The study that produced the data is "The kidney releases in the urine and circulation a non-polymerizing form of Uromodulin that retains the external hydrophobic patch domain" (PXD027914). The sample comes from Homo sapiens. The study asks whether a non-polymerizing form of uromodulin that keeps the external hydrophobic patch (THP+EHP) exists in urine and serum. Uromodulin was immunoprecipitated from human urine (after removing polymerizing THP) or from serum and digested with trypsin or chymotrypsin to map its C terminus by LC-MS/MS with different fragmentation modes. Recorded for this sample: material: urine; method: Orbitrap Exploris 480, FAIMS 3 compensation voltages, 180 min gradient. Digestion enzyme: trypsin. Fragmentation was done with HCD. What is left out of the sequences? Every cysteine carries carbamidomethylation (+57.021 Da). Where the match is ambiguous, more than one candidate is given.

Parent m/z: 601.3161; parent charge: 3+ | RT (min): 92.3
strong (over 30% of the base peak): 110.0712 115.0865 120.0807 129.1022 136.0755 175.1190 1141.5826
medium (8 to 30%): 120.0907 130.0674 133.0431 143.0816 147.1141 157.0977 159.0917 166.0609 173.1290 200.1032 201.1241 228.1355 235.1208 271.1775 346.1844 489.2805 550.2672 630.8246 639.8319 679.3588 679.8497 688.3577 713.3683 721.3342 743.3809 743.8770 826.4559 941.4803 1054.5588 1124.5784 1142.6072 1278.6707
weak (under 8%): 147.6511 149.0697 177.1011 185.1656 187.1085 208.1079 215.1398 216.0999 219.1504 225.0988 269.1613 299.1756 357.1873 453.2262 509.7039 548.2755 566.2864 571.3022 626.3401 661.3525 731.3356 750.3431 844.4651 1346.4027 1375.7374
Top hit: AAGVQPHSLDLSHNSLR
Estimated confidence: 99%
Next best: none in contention
Molecular formula: C76H124N26O25
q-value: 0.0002
Taxon: Homo sapiens
What each peak is: y1+ 175.1190, y4+ 489.2805, y5+ 626.3401, y6+ 713.3683, y6++ 357.1873, y7+ 826.4559, y8+ 941.4803, y9+ 1054.5588, y10+ 1141.5826, y10++ 571.3022, y11+ 1278.6707, y11++ 639.8319, y12++ 688.3577, b2+ 143.0816, b3+ 200.1032, b4+ 299.1756, b7+ 661.3525, y2-NH3+ 271.1775, y10-NH3+ 1124.5784, y11-H2O++ 630.8246, y12-H2O++ 679.3588, y12-NH3++ 679.8497, y13-H2O++ 743.3809, y13-NH3++ 743.8770, b8-NH3+ 731.3356, a2+ 115.0865, internal GV-CO 129.1022, internal GV 157.0977, internal SL-CO 173.1290, internal SL 201.1241, internal HS 225.0988, internal VQ 228.1355, internal PH 235.1208, Imm-H 110.0712